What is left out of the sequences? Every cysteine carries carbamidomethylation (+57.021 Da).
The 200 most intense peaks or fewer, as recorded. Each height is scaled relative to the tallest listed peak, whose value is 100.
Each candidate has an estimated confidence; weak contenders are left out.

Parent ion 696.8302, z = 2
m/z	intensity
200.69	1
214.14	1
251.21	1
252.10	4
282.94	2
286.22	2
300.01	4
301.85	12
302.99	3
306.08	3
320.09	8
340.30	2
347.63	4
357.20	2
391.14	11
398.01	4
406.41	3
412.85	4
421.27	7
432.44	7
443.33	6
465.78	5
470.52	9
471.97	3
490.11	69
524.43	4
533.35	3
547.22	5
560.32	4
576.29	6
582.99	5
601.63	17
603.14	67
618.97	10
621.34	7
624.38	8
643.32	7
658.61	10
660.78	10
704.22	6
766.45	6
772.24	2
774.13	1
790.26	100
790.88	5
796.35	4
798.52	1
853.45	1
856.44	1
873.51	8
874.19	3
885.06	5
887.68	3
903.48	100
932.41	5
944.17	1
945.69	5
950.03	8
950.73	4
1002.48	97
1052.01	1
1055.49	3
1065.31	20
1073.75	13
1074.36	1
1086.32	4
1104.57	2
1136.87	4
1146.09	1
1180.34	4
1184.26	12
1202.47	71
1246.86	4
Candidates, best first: {"VVEDPSYIVAEGD": 0.99}
Modifications: none | Elemental formula: C61H93N13O24 | Backbone bonds with an ion: 8 of 12 | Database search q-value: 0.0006 | Taxon: Bacillus subtilis
Explained peaks: a3 300.01; y3-H2O 301.85; y3 320.09; y4 391.14; b4 443.33; y5 490.11; y6 603.14; y7 766.45; b7 790.26; b8 903.48; y9-H2O 932.41; b9 1002.48; b10-H2O 1055.49; y10 1065.31; b10 1073.75; b11 1202.47

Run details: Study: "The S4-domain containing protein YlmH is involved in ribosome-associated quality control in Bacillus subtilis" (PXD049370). Sample: Bacillus subtilis subsp. subtilis str. 168. Conditions of this sample: strain: 168; material: cells; medium: LB; extract: anti-FLAG affinity pull-down, in-gel tryptic digest. Proteolysis: trypsin. MS/MS acquired on Q Exactive Plus. Fragments were measured at unit resolution, so match them within 0.5 m/z.